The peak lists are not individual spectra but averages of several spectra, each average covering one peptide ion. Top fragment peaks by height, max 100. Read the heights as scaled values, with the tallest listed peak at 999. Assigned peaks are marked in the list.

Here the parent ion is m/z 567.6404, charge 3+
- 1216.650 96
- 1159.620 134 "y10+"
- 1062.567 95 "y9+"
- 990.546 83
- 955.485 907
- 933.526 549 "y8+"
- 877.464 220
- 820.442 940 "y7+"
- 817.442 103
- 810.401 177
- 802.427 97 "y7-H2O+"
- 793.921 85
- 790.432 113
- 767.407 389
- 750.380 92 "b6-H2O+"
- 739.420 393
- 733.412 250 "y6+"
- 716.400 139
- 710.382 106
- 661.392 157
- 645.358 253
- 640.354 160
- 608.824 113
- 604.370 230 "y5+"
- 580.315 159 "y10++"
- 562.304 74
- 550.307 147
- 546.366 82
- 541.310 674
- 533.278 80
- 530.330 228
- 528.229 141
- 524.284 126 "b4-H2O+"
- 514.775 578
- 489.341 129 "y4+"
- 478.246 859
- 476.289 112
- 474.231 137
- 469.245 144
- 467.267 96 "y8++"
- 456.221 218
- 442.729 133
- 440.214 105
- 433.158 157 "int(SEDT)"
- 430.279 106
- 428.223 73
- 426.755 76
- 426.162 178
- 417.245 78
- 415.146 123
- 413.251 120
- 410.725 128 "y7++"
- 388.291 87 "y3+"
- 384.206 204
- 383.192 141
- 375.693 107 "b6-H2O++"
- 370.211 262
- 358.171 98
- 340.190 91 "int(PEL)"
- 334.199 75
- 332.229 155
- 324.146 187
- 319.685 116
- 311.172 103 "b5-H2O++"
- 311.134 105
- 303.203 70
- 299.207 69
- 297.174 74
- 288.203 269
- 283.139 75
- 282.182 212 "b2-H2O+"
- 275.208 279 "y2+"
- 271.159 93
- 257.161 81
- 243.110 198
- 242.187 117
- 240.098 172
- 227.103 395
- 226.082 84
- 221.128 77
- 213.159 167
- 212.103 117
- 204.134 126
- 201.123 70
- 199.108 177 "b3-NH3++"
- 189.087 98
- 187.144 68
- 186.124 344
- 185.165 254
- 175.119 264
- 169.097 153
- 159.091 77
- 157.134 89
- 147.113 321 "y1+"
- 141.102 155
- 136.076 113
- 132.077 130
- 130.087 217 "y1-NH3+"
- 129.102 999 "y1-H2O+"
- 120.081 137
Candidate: LK[Carboxymethyl]NQPELSEDTIKK - high
Modifications: carboxymethylation on K2
Molecular formula: C73H125N19O27
Matched intensity: 30%
Source protein: Phosphoenolpyruvate carboxylase (ppc, P00864)
Position in protein: 111-124
Order taken from the database: L1-Q4

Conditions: Sample origin: Escherichia coli. Note that fragmentation was by HCD.